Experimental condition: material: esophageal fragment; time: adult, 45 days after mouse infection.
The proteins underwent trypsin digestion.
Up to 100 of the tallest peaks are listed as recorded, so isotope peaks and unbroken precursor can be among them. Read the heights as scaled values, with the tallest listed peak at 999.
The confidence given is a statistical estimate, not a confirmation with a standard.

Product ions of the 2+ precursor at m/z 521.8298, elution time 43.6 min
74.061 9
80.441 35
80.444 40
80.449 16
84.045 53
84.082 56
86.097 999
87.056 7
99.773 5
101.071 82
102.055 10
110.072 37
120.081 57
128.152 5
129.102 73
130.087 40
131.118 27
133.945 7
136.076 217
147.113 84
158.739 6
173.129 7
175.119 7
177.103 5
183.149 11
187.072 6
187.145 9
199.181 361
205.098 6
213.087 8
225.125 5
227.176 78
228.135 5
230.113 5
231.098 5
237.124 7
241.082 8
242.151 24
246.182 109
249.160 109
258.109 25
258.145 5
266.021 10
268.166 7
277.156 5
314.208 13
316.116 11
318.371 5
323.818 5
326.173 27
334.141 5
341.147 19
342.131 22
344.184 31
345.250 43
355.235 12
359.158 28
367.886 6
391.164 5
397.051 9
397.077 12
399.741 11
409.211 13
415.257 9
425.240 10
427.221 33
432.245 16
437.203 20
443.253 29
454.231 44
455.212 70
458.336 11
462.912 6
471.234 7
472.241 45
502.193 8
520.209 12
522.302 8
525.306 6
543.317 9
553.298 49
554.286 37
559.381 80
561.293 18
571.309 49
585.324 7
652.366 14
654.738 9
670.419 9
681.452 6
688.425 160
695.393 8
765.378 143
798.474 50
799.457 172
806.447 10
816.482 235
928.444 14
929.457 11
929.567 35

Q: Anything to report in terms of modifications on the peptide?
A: No, there is none to report.

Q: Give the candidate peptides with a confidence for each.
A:
1. LLQETLVVK (confidence 0.99)

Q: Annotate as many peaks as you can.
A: 147.113 -> y1, 246.182 -> y2, 345.250 -> y3, 458.336 -> y4, 559.381 -> y5, 688.425 -> y6, 816.482 -> y7, 929.567 -> y8, 227.176 -> b2, 355.235 -> b3, 585.324 -> b5, 129.102 -> y1-H2O, 130.087 -> y1-NH3, 670.419 -> y6-H2O, 798.474 -> y7-H2O, 799.457 -> y7-NH3, 399.741 -> y7-H2O++, 199.181 -> a2, 213.087 -> ET-H2O internal, 230.113 -> QE-CO internal, 231.098 -> ET internal, 242.151 -> LQ internal, 258.109 -> QE internal, 314.208 -> TLV internal, 326.173 -> ETL-H2O internal, 341.147 -> QET-H2O internal, 344.184 -> ETL internal, 359.158 -> QET internal, 443.253 -> ETLV internal, 472.241 -> LQET internal, 74.061 -> immonium T, 84.045 -> immonium E-H2O, 84.082 -> immonium K-NH3, 86.097 -> immonium L/I, 101.071 -> immonium Q, 102.055 -> immonium E

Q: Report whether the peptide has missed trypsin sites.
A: None.